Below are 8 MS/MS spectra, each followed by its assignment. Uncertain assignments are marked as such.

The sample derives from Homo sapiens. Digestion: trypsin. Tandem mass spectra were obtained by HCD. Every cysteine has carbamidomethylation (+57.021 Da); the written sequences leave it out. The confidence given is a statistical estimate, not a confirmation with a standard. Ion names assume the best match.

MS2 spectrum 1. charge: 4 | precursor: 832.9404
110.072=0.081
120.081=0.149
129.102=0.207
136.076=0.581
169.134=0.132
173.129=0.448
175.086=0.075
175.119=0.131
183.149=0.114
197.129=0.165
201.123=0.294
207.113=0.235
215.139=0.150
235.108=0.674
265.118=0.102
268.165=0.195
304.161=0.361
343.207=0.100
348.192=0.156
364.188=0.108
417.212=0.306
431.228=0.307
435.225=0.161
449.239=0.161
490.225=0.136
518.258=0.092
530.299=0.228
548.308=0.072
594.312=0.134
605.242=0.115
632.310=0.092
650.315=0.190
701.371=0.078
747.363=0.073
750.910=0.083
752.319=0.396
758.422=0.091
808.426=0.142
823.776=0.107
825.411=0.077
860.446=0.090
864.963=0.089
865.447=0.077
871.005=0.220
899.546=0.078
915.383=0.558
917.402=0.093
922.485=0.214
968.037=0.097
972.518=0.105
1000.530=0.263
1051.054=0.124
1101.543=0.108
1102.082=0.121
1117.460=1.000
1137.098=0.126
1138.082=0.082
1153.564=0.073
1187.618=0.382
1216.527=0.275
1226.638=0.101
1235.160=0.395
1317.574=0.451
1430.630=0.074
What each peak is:
y11 1187.62
y11²⁺ 594.31
y13²⁺ 701.37
y14²⁺ 750.91
y15²⁺ 808.43
y16²⁺ 864.96
y17²⁺ 922.49
y19²⁺ 1000.53
y20²⁺ 1051.05
y22²⁺ 1137.10
y24²⁺ 1235.16
y24³⁺ 823.78
b2 201.12
b3 364.19
b6 650.32
b7 747.36
b8 860.45
y1-H2O 129.10
y4-NH3 530.30
y24-NH3²⁺ 1226.64
b5-H2O 518.26
b6-H2O 632.31
a2 173.13
internal-PVA 268.17
internal-LYTA 449.24
Imm-F 120.08
Imm-Y 136.08
Ranked matches:
* SLYTANPLPVATTGVDLDVTLPGEGGKDRPFK | fairly high, 90%
Molecular formula: C149H238N38O48
Share of listed intensity explained: 41%
Taxon: Homo sapiens
Residues the ladder does not order: S1-L2, T4-N6, P9-V10, A11-T12, G14-V15, T20-L21, P22-K32

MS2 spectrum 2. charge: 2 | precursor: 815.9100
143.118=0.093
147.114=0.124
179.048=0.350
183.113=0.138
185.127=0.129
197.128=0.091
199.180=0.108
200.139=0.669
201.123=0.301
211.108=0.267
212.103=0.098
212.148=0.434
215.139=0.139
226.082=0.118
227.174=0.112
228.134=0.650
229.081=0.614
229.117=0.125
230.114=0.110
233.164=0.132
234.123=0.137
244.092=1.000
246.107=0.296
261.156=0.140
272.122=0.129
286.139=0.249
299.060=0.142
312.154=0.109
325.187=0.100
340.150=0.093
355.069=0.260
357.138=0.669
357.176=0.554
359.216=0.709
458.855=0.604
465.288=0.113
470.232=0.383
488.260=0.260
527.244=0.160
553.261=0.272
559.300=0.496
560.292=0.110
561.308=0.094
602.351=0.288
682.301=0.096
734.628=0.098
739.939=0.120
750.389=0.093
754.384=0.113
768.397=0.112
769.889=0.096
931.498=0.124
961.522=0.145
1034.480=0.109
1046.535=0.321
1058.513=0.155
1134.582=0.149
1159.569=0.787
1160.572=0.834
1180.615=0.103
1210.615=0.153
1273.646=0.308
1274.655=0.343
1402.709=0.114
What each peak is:
y1 147.11
y5 602.35
y8 931.50
y9 1046.54
y10 1160.57
y11 1273.65
y12 1402.71
b2 228.13
b3 357.18
b2-NH3 211.11
b3-NH3 340.15
b6-NH3 682.30
a2 200.14
y11 M+1 1274.66
Ranked matches:
* NLELNDDTILNDIK via the M+1 peak | medium, 80%
* NLELN(deam)DDTILNDIK | very low, 5%
Taxon: Homo sapiens

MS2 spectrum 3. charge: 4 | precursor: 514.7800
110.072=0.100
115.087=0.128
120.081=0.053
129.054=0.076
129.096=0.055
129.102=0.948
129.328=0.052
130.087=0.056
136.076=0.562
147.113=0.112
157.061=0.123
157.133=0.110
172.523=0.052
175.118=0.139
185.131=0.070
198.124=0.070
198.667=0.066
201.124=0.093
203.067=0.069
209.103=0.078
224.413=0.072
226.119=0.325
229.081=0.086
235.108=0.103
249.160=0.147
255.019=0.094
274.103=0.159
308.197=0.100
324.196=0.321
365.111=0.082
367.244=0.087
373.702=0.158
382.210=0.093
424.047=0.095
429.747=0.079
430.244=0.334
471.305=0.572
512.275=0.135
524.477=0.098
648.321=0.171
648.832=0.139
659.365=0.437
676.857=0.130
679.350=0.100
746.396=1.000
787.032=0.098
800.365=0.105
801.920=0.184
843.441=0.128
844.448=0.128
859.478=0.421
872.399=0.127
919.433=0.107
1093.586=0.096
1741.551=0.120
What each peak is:
y1 175.12
y4 471.31
y6 659.37
y7 746.40
y7²⁺ 373.70
y8 859.48
y8²⁺ 430.24
y10 1093.59
y12²⁺ 648.32
y15²⁺ 801.92
b6²⁺ 324.20
b3-NH3 308.20
internal-PQ-CO 198.12
internal-LS 201.12
internal-SD 203.07
internal-PQ 226.12
internal-AY 235.11
internal-SDA 274.10
Imm-Y 136.08
Ranked matches:
* VKPQPPLSDAYLSGMPAKR via the M+1 peak | medium, 80%
* VKPQ(deam)PPLSDAYLSGMPAKR | very low, 5%
Taxon: Homo sapiens

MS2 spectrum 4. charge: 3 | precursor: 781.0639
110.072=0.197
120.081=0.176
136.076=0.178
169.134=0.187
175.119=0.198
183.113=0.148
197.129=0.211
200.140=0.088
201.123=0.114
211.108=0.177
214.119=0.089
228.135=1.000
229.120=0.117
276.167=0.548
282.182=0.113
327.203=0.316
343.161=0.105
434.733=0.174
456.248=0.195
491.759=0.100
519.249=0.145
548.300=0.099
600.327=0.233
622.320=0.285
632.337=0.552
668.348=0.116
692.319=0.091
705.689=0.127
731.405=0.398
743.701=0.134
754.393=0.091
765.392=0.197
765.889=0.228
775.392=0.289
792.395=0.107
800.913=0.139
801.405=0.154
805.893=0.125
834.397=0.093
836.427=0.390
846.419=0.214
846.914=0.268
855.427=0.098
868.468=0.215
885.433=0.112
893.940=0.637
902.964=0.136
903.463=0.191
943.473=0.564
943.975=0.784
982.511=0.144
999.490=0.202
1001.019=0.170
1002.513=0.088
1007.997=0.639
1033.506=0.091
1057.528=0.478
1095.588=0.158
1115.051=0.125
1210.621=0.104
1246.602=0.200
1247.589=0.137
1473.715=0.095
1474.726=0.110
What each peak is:
y1 175.12
y2 276.17
y4 519.25
y5 632.34
y6 731.41
y15²⁺ 836.43
y16²⁺ 893.94
y17²⁺ 943.47
y18²⁺ 1008.00
y19²⁺ 1057.53
b2 228.14
b3 327.20
b4 456.25
y16-NH3²⁺ 885.43
y18-NH3²⁺ 999.49
b2-NH3 211.11
a2 200.14
precursor-NH3³⁺ 775.39
internal-TV-H2O 183.11
internal-TV 201.12
internal-NV 214.12
internal-VE 229.12
internal-NVE 343.16
y17²⁺ M+1 943.98
Ranked matches:
* LNVEVDTAPTVDLNQ(deam)VLNETR | low, 50%
* LNVEVDTAPTVDLN(deam)QVLNETR | very low, 35%
Taxon: Homo sapiens

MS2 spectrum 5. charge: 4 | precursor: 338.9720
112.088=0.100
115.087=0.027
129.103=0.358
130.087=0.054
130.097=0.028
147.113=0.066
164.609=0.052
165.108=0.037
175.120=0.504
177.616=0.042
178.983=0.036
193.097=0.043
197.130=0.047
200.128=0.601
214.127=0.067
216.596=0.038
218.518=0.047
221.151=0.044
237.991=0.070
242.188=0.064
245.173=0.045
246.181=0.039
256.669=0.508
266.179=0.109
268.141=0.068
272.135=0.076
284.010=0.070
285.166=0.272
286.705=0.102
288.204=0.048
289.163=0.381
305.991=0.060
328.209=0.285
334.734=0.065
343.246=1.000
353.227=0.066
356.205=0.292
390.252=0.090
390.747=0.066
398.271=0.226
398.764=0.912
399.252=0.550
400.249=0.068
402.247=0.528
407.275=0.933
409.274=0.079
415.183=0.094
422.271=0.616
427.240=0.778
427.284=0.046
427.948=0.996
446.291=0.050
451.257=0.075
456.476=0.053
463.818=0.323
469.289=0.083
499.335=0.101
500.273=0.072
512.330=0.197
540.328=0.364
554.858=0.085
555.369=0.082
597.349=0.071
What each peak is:
y1 175.12
y4²⁺ 286.71
y5²⁺ 343.25
y6²⁺ 407.28
y7²⁺ 463.82
y8²⁺ 499.34
y11³⁺ 427.95
b3 285.17
b4 356.21
b5 427.24
b5²⁺ 214.13
b6 540.33
y3-NH3 427.28
y4-NH3 555.37
y5-NH3²⁺ 334.73
y6-NH3²⁺ 398.76
b3-NH3 268.14
a4 328.21
a6 512.33
internal-LK 242.19
Imm-R-NH3 112.09
Ranked matches:
* AGRAALQLKLRR | high, 99%
Molecular formula: C58H109N23O14
Share of listed intensity explained: 57%
Taxon: Homo sapiens
Residues the ladder does not order: G2-R3, K9-R11

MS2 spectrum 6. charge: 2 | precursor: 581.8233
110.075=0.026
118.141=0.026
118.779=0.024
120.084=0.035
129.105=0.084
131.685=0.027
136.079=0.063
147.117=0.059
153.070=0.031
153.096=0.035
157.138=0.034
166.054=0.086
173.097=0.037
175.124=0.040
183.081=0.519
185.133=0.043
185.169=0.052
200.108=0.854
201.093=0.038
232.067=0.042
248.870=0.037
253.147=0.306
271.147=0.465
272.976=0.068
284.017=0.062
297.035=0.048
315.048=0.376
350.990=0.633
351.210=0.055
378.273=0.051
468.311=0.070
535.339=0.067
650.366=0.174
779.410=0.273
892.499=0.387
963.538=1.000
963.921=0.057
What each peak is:
y3 351.21
Imm-F 120.08
Ranked matches:
* AKALEDLAGFK | low, 55%
* another sequence or form | low, 45%

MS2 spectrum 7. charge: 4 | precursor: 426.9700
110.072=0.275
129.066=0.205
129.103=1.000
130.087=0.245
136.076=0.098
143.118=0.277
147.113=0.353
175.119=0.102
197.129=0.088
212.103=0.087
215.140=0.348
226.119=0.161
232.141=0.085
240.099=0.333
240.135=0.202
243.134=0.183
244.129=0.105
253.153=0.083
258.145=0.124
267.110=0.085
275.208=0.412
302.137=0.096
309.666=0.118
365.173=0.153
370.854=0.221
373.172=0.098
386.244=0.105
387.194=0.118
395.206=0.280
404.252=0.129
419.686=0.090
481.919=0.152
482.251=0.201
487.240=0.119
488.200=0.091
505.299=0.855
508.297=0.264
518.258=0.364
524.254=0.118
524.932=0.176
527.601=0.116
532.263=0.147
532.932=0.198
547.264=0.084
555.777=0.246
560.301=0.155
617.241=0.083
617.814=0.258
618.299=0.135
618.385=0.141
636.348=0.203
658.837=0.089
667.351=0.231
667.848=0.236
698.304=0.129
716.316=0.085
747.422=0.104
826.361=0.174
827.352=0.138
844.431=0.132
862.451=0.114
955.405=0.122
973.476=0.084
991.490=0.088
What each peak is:
y1 147.11
y2 275.21
y3 404.25
y4 505.30
y4²⁺ 253.15
y5 618.39
y6 747.42
y7 862.45
y8 991.49
y9²⁺ 560.30
y10²⁺ 617.81
y11²⁺ 667.35
b2 243.13
y1-H2O 129.10
y1-NH3 130.09
y3-H2O 386.24
y11-NH3²⁺ 658.84
a2 215.14
internal-DKE 373.17
internal-DKED 488.20
y11²⁺ M+1 667.85
Ranked matches:
* IEQ(deam)VDKEDEITEKK | fairly high, 90%
* IEQVDKEDEITEKK via the M+1 peak | very low, 10%
Molecular formula: C72H121N17O30
Share of listed intensity explained: 44%
Taxon: Homo sapiens
Residues the ladder does not order: I1-E2

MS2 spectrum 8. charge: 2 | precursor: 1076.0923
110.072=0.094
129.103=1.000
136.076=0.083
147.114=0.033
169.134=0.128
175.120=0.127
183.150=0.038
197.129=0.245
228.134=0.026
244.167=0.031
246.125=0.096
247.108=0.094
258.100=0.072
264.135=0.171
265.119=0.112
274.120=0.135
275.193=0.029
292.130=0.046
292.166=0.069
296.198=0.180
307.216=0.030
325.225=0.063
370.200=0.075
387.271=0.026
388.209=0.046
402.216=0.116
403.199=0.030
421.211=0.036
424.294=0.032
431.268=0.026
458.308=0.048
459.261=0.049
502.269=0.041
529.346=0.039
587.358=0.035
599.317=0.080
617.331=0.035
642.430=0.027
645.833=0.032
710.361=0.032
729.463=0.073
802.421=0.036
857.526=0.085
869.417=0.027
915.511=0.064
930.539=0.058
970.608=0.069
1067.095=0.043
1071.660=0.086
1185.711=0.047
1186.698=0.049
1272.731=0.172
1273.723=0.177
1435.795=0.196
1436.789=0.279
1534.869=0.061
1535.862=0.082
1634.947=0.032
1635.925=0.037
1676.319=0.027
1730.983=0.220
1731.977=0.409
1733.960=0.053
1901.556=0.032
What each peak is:
y1 175.12
y3 387.27
y4 458.31
y5 529.35
y6 642.43
y7 729.46
y8 857.53
y9 970.61
y10 1071.66
y11 1186.70
y12 1273.72
y13 1436.79
y14 1535.86
y15 1634.95
y16 1731.98
y17²⁺ 930.54
b2 292.13
b2-H2O 274.12
b3-H2O 402.22
b3-NH3 403.20
b5-NH3 599.32
a2 264.14
precursor-H2O²⁺ 1067.10
internal-PVV 296.20
internal-KPV 325.23
internal-KPVV 424.29
internal-PVVY 459.26
Imm-Y 136.08
Ranked matches:
* QYKPVVYSN(deam)TIQSLAAIVR | fairly high, 90%
Molecular formula: C98H159N25O29
Share of listed intensity explained: 44%
Taxon: Homo sapiens
Residues the ladder does not order: Q1-Y2, I17-V18